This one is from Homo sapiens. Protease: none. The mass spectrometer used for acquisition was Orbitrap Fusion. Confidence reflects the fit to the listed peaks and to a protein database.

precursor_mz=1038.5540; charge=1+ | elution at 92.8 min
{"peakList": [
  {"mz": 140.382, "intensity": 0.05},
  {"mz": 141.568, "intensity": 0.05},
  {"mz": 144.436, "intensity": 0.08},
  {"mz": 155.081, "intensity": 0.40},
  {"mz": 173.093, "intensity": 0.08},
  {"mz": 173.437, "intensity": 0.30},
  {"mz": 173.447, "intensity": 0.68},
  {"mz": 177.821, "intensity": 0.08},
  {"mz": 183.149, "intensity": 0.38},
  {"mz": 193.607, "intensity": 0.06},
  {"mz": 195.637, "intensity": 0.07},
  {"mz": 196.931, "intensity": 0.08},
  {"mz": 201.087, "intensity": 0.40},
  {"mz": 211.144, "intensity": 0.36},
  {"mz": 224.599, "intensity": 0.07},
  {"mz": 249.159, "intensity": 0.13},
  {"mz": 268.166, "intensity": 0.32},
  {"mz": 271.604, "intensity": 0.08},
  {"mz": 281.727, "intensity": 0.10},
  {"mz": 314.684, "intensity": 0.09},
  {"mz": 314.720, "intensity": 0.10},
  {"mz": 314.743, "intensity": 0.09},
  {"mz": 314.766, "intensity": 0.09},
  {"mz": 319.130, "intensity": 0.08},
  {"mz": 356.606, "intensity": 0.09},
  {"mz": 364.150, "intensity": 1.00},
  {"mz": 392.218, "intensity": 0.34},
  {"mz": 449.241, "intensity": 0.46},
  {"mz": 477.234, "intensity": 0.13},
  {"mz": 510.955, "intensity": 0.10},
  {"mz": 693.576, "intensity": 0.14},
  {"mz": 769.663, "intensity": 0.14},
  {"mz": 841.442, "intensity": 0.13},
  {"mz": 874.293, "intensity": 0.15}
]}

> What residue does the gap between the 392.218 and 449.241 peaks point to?
Gap of 57.023 observed, consistent with residue mass 57.021 for glycine (G).

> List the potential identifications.
AEYLLGPLY, firm, 99%

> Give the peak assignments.
392.22 is y3; 449.24 is y4; 201.09 is b2; 364.15 is b3; 477.23 is b4; 173.09 is a2; 268.17 is internal-LGP